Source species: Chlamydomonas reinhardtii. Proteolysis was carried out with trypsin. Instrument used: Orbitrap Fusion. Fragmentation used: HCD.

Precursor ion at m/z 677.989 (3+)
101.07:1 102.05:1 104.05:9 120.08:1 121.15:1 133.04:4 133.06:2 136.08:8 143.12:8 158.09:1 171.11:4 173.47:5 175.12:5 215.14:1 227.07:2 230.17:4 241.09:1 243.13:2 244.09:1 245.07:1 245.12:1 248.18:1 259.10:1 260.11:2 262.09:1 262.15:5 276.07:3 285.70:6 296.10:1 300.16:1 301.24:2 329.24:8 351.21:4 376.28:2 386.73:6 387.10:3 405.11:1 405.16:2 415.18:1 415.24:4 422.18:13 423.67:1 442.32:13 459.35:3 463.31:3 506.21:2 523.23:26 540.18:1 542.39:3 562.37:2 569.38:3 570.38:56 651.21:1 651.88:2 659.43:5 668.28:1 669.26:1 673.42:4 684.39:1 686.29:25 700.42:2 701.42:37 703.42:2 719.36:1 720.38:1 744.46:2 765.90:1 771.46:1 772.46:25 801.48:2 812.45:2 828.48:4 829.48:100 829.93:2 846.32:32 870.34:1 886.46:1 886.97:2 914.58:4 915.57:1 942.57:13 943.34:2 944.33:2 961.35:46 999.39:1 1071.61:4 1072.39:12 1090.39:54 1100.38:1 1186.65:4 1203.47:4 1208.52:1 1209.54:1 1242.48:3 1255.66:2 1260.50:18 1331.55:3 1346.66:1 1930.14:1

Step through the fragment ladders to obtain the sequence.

At charge 3+, a precursor m/z of 677.989 gives a neutral mass of 2030.945 Da.

y ladder as read from the C-terminus, with water plus a proton (19.018) as the base:
y1 175.12: +156.10 = R
y2 262.15: +87.03 = S
y3 422.18: +160.03 = C(+57.02)
y4 523.23: +101.05 = T
y5 686.29: +163.06 = Y
y6 846.32: +160.03 = C(+57.02)
y7 961.35: +115.03 = D
y8 1090.39: +129.04 = E
y9 1203.47: +113.08 = L/I
y10 1260.50: +57.03 = G
y11 1331.55: +71.05 = A
Step from the final y ion to the whole peptide (MH+): 700.40 = unidentified residues

b series (read from the N-terminus; start 1.007, a proton):
b1 329.24: +328.23 = V with the terminal +229.16
b2 442.32: +113.08 = L/I
b3 570.38: +128.06 = Q
b4 701.42: +131.04 = M
b5 772.46: +71.04 = A
b6 829.48: +57.02 = G
b7 942.57: +113.09 = L/I
b8 1071.61: +129.04 = E
b9 1186.65: +115.04 = D
b10 1346.66: +160.01 = C(+57.02)

The peptide matched here is (+229.16)-VLQMAGIEDC(+57.02)YTC(+57.02)SR; its mass is calculated as 2030.943 Da. Note that the steps do not separate L from I.

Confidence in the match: very strong
Fragment matches:
b6: 829.48
b3: 570.38
y8: 1090.39
y7: 961.35
b4: 701.42
y6: 846.32
y4: 523.23
y5: 686.29
b5: 772.46
y10: 1260.50
b2: 442.32
b7: 942.57
y3: 422.18
y8-18: 1072.39
Imm-M: 104.05
Imm-Y: 136.08
internal GI-28: 143.12
b1: 329.24
y2: 262.15
y1: 175.12
b9: 1186.65
y9: 1203.47
whole tag: 230.17
a4: 673.42
internal GI: 171.11
b8: 1071.61
Imm-C(cam): 133.04
y11: 1331.55
internal EDC(+57.02)-18: 387.10
a3: 542.39
internal DC(+57.02): 276.07
a5: 744.46
y3-17: 405.16
internal IE: 243.13
a1: 301.24
y4-17: 506.21
y7-18: 943.34
internal ED-18: 227.07
y7-17: 944.33
b6-17: 812.45
a6: 801.48
internal QM: 260.11
internal IE-28: 215.14
Imm-E: 102.05
internal TC(+57.02): 262.09
y5-17: 669.26
internal GIE: 300.16
y5-18: 668.28
internal EDC(+57.02): 405.11
y6^2: 423.67
internal DC(+57.02)YT: 540.18
Imm-Q: 101.07
b4-17: 684.39
y2-17: 245.12
internal GIED: 415.18
internal ED: 245.07
b10: 1346.66
y1-17: 158.09